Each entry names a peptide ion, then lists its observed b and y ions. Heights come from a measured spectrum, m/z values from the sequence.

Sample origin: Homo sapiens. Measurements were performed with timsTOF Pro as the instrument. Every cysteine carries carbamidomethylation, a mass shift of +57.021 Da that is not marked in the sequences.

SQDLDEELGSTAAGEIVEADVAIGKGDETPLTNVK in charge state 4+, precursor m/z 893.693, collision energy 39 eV
<peaks>
• x=331.1248 y=17 <b3>
• x=336.2080 y=55 <y6²⁺>
• x=360.2242 y=26 <y3>
• x=386.7318 y=100 <y7²⁺>
• x=444.2089 y=38 <b4>
• x=461.2718 y=19 <y4>
• x=559.2358 y=27 <b5>
• x=574.3559 y=24 <y5>
• x=671.4086 y=59 <y6>
• x=688.2784 y=35 <b6>
• x=721.8961 y=21 <y14²⁺>
• x=771.4303 y=16 <y15²⁺>
• x=772.4564 y=17 <y7>
• x=817.3210 y=9 <b7>
• x=828.9438 y=29 <y16²⁺>
• x=864.4623 y=26 <y17²⁺>
• x=928.9836 y=40 <y18²⁺>
• x=930.4051 y=25 <b8>
• x=978.5178 y=39 <y19²⁺>
• x=987.4266 y=34 <b9>
• x=1016.5259 y=20 <y9>
• x=1035.0599 y=25 <y20²⁺>
• x=1073.5474 y=4 <y10>
• x=1074.4586 y=14 <b10>
• x=1099.5812 y=22 <y21²⁺>
• x=1128.0919 y=26 <y22²⁺>
• x=1163.6105 y=9 <y23²⁺>
• x=1246.5433 y=3 <b12>
• x=1258.6638 y=8 <y12>
• x=1503.6445 y=7 <b15>
• x=1541.8534 y=9 <y15>
</peaks>

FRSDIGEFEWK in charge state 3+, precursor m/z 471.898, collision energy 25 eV
<peaks>
• x=333.1921 y=44 <y2>
• x=391.2088 y=76 <b3>
• x=462.2347 y=8 <y3>
• x=506.2358 y=100 <b4>
• x=609.3031 y=49 <y4>
• x=619.3198 y=81 <b5>
• x=676.3413 y=34 <b6>
• x=795.3672 y=57 <y6>
• x=805.3839 y=30 <b7>
</peaks>

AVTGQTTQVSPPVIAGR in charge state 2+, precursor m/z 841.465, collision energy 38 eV
<peaks>
• x=232.1404 y=53 <y2>
• x=303.1775 y=90 <y3>
• x=329.1819 y=94 <b4>
• x=416.2616 y=51 <y4>
• x=457.2405 y=50 <b5>
• x=558.2882 y=10 <b6>
• x=612.3828 y=100 <y6>
• x=659.3359 y=39 <b7>
• x=709.4355 y=74 <y7>
• x=787.3945 y=89 <b8>
• x=796.4676 y=40 <y8>
• x=886.4629 y=66 <b9>
• x=895.5359 y=19 <y9>
• x=973.4949 y=99 <b10>
• x=1023.5945 y=42 <y10>
• x=1124.6422 y=39 <y11>
• x=1225.6899 y=67 <y12>
• x=1450.7900 y=61 <b15>
</peaks>

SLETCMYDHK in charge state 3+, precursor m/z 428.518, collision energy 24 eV
<peaks>
• x=284.1717 y=100 <y2>
• x=477.6940 y=75 <y7²⁺>
• x=562.2620 y=49 <y4>
• x=693.3025 y=65 <y5>
• x=853.3331 y=48 <y6>
</peaks>

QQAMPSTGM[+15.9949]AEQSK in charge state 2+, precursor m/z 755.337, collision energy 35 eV
<peaks>
• x=328.1616 y=81 <b3>
• x=459.2020 y=80 <b4>
• x=766.3400 y=10 <y7>
• x=954.4197 y=19 <y9>
• x=1051.4724 y=100 <y10>
• x=1253.5500 y=24 <y12>
</peaks>

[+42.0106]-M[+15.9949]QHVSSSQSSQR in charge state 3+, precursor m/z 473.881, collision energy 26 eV
<peaks>
• x=390.2096 y=37 <y3>
• x=455.1707 y=45 <b3>
• x=477.2416 y=56 <y4>
• x=554.2391 y=19 <b4>
• x=605.3002 y=12 <y5>
• x=623.2618 y=100 <b11²⁺>
• x=641.2712 y=44 <b5>
• x=692.3322 y=27 <y6>
• x=728.3032 y=14 <b6>
• x=815.3352 y=46 <b7>
• x=866.3962 y=27 <y8>
</peaks>

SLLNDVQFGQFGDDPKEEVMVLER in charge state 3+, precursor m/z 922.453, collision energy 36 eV
<peaks>
• x=304.1616 y=37 <y2>
• x=314.2074 y=32 <b3>
• x=417.2456 y=61 <y3>
• x=428.2504 y=50 <b4>
• x=438.2364 y=41 <y7²⁺>
• x=516.3140 y=48 <y4>
• x=543.2773 y=55 <b5>
• x=566.8052 y=80 <y9²⁺>
• x=615.3315 y=50 <y10²⁺>
• x=642.3457 y=59 <b6>
• x=647.3545 y=67 <y5>
• x=730.3585 y=65 <y12²⁺>
• x=746.4229 y=45 <y6>
• x=758.8692 y=57 <y13²⁺>
• x=770.4043 y=33 <b7>
• x=832.4034 y=46 <y14²⁺>
• x=875.4655 y=30 <y7>
• x=896.4327 y=100 <y15²⁺>
• x=917.4727 y=54 <b8>
• x=924.9435 y=85 <y16²⁺>
• x=945.9471 y=48 <b17²⁺>
• x=974.4942 y=34 <b9>
• x=998.4777 y=55 <y17²⁺>
• x=1004.5081 y=32 <y8>
• x=1062.5070 y=89 <y18²⁺>
• x=1112.0411 y=53 <y19²⁺>
• x=1132.6030 y=33 <y9>
• x=1169.5547 y=39 <y20²⁺>
• x=1226.5760 y=50 <y21²⁺>
• x=1229.6559 y=34 <y10>
• x=1283.1182 y=36 <y22²⁺>
• x=1296.1204 y=17 <b23²⁺>
• x=1536.6965 y=27 <b14>
</peaks>

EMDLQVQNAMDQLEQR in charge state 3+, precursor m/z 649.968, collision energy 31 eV
<peaks>
• x=303.1775 y=31 <y2>
• x=376.1173 y=39 <b3>
• x=394.6985 y=71 <y6²⁺>
• x=432.2201 y=25 <y3>
• x=460.2188 y=18 <y7²⁺>
• x=489.2014 y=29 <b4>
• x=495.7373 y=29 <y8²⁺>
• x=545.3042 y=86 <y4>
• x=617.2599 y=25 <b5>
• x=673.3628 y=72 <y5>
• x=716.3284 y=18 <b6>
• x=788.3897 y=100 <y6>
• x=844.3869 y=16 <b7>
• x=844.4070 y=11 <y14²⁺>
• x=919.4302 y=61 <y7>
• x=958.4299 y=24 <b8>
• x=990.4673 y=17 <y8>
• x=1029.4669 y=18 <b9>
• x=1104.5103 y=36 <y9>
• x=1232.5688 y=27 <y10>
• x=1403.5930 y=3 <b12>
</peaks>

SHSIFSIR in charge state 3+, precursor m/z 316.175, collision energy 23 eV
<peaks>
• x=225.0982 y=88 <b2>
• x=288.2030 y=100 <y2>
• x=312.1302 y=86 <b3>
• x=375.2350 y=76 <y3>
• x=425.2143 y=61 <b4>
• x=522.3035 y=35 <y4>
</peaks>

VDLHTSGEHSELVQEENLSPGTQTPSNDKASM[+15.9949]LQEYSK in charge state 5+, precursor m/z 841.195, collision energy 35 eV
<peaks>
• x=397.2082 y=34 <y3>
• x=465.2456 y=12 <b4>
• x=526.2507 y=54 <y4>
• x=596.7651 y=65 <b11²⁺>
• x=653.3071 y=5 <b12²⁺>
• x=653.3253 y=40 <b6>
• x=654.3093 y=42 <y5>
• x=702.8413 y=88 <b13²⁺>
• x=767.3934 y=27 <y6>
• x=807.3774 y=100 <y14²⁺>
• x=839.3893 y=23 <b8>
• x=857.9012 y=36 <y15²⁺>
• x=895.9132 y=54 <b16²⁺>
• x=914.4288 y=27 <y7>
• x=921.9305 y=39 <y16²⁺>
• x=952.9347 y=5 <b17²⁺>
• x=976.4483 y=40 <b9>
• x=1000.9651 y=53 <y18²⁺>
• x=1001.4608 y=42 <y8>
• x=1009.4767 y=36 <b18²⁺>
• x=1049.4915 y=61 <y19²⁺>
• x=1052.9927 y=31 <b19²⁺>
• x=1072.4979 y=15 <y9>
• x=1613.7476 y=27 <y14>
</peaks>

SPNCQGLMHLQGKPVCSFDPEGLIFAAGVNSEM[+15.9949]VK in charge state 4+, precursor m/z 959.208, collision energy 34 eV
<peaks>
• x=475.7342 y=6 <y9²⁺>
• x=584.7870 y=55 <y11²⁺>
• x=723.3342 y=41 <y6>
• x=757.3298 y=22 <b7>
• x=822.4026 y=15 <y7>
• x=879.4241 y=75 <y8>
• x=950.4612 y=20 <y9>
• x=1021.4739 y=15 <b18²⁺>
• x=1021.4983 y=100 <y10>
• x=1220.5458 y=40 <b22²⁺>
• x=1451.6882 y=47 <b13>
</peaks>

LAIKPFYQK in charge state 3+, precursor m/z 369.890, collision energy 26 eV
<peaks>
• x=405.7291 y=91 <y6²⁺>
• x=438.2347 y=100 <y3>
• x=585.3031 y=39 <y4>
• x=682.3559 y=55 <y5>
• x=810.4509 y=58 <y6>
</peaks>

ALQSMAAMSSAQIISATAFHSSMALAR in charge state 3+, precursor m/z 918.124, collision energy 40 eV
<peaks>
• x=313.1870 y=41 <b3>
• x=531.2595 y=57 <b5>
• x=561.3177 y=42 <y5>
• x=602.2966 y=53 <b6>
• x=631.8192 y=7 <y12²⁺>
• x=673.3338 y=64 <b7>
• x=675.3351 y=68 <y13²⁺>
• x=735.3818 y=81 <y7>
• x=788.4193 y=49 <y15²⁺>
• x=804.3743 y=39 <b8>
• x=872.4407 y=57 <y8>
• x=974.9991 y=60 <y19²⁺>
• x=1040.5193 y=27 <y20²⁺>
• x=1090.5463 y=25 <y10>
• x=1111.5564 y=100 <y22²⁺>
• x=1289.6267 y=34 <b26²⁺>
</peaks>

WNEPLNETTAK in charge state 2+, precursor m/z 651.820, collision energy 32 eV
<peaks>
• x=301.1295 y=49 <b2>
• x=319.1976 y=49 <y3>
• x=420.2453 y=100 <y4>
• x=430.1721 y=27 <b3>
• x=549.2878 y=37 <y5>
• x=663.3308 y=45 <y6>
• x=776.4149 y=18 <y7>
• x=873.4677 y=50 <y8>
• x=1002.5102 y=32 <y9>
</peaks>